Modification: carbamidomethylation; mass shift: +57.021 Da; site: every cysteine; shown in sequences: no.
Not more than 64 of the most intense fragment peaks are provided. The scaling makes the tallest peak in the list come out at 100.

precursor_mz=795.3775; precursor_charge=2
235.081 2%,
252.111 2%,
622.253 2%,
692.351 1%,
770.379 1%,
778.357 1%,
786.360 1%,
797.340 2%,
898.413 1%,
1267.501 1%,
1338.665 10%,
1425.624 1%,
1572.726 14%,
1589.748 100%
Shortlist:
* NHPSGEYLSEETVK [0.30]
* NHPSGEYISEETVK [0.30]
The I/L forms fit the peaks equally well.
Precursor neutral mass: 1588.740 Da
Explained peaks (best match):
235.081 2% b2-NH3+,
252.111 2% b2+,
622.253 2% ?,
692.351 1% y6+,
770.379 1% ?,
778.357 1% ?,
786.360 1% ?,
797.340 2% ?,
898.413 1% b8+,
1267.501 1% ?,
1338.665 10% ?,
1425.624 1% ?,
1572.726 14% ?,
1589.748 100% p+

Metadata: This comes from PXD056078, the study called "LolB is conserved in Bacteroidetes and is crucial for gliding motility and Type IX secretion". Taxonomy: Flavobacterium johnsoniae. The enzyme used for digestion was trypsin. Spectra were acquired on timsTOF Pro.